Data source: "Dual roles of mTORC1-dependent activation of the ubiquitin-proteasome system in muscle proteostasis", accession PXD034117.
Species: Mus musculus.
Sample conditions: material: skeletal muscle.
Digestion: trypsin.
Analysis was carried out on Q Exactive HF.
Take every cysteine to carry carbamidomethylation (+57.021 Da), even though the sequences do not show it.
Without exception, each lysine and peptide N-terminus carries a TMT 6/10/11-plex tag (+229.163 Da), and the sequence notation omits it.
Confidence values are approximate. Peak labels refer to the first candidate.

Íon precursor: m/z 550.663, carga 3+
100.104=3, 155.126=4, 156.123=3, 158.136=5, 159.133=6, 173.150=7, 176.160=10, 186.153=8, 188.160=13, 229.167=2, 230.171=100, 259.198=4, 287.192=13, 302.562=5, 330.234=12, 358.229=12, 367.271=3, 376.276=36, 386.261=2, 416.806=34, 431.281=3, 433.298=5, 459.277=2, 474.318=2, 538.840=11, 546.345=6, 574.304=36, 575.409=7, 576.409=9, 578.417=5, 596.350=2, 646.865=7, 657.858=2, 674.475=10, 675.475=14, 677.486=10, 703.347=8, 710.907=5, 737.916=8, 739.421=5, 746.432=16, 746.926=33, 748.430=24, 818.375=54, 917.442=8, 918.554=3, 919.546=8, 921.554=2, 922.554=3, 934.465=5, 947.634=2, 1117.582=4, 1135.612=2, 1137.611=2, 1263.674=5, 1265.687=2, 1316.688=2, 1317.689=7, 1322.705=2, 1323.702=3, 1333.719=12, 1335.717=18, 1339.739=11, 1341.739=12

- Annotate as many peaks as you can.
  230.171 -> tag ion; 259.198 -> a(1); 287.192 -> b(1); 330.234 -> a(2); 358.229 -> b(2); 367.271 -> y(2)(2+); 376.276 -> y(1); 416.806 -> y(3)(2+); 431.281 -> a(3); 459.277 -> b(3); 474.318 -> y(4)(2+); 538.840 -> y(5)(2+); 574.304 -> b(4); 596.350 -> y(6)(2+); 703.347 -> b(5); 818.375 -> b(6); 917.442 -> b(7); 947.634 -> y(4)

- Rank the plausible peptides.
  {"GATDEDVKK": "99%"}

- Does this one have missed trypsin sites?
  Total missed: 1 (after K8).

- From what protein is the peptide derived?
  DnaJ homolog subfamily B member 4 (Dnajb4, Q9D832), residues 14 to 22.

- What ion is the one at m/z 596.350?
  That peak, m/z 596.350, is y(6)(2+): the last 6 residues (DEDVKK), charge 2+.